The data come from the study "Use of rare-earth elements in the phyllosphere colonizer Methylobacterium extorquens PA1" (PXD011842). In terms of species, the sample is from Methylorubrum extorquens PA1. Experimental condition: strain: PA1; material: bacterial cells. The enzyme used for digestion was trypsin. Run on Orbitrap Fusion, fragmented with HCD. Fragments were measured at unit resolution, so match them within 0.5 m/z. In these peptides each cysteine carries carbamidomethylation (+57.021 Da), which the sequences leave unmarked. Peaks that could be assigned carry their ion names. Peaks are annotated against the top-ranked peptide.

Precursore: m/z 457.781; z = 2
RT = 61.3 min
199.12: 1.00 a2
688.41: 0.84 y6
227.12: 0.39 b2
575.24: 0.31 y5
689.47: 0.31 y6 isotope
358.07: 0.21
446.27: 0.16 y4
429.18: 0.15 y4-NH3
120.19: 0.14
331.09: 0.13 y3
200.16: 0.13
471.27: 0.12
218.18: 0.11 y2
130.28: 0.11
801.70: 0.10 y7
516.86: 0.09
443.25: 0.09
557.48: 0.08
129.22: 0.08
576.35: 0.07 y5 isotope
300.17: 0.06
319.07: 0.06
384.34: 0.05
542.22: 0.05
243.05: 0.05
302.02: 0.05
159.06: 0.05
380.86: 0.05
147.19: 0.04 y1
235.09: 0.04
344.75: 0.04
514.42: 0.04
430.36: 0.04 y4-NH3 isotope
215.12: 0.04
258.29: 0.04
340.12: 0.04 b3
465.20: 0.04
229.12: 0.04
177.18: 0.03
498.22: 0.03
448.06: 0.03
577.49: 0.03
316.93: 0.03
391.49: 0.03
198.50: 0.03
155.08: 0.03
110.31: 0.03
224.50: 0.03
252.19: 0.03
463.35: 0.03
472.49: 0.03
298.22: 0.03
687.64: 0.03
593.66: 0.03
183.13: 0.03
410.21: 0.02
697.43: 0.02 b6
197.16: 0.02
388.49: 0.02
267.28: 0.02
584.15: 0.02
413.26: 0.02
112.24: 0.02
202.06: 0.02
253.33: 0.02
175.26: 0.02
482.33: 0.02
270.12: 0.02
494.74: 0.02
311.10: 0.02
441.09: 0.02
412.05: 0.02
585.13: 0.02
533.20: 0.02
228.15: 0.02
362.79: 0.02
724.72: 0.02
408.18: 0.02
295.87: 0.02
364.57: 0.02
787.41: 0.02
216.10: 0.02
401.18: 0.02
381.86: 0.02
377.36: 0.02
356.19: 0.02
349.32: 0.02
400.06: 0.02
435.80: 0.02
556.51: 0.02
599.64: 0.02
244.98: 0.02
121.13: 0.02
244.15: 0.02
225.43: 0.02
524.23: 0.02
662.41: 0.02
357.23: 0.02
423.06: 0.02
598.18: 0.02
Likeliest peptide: LLIEDLAK (99%)
Molecular formula: C42H75N9O13; Matched intensity: 54%; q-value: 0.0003